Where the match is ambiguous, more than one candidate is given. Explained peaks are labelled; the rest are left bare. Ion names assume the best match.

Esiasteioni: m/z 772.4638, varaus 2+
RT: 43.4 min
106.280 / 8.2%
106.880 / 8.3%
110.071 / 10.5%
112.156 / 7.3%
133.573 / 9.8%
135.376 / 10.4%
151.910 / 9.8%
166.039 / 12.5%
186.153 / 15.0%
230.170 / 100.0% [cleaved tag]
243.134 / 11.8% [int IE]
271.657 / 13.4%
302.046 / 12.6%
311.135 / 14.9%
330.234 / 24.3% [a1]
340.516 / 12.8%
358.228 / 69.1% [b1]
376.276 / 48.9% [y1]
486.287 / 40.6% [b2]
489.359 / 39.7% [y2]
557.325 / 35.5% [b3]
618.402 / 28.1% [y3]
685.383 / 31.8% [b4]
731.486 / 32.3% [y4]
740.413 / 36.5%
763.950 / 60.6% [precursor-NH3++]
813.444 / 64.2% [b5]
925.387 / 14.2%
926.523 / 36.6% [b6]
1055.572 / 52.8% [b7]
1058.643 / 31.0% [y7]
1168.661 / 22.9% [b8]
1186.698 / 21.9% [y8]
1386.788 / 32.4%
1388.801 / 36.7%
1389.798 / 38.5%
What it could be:
#1 [TMT6plex]-QQAQQIELK[TMT6plex] (almost certain)
Explained intensity: 71% | Cleavages seen: 8 of 8 | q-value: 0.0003 | Order not shown by the fragments: none

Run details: This one is from Felis catus. Cleaved with trypsin. For these measurements the instrument was Orbitrap Fusion Lumos.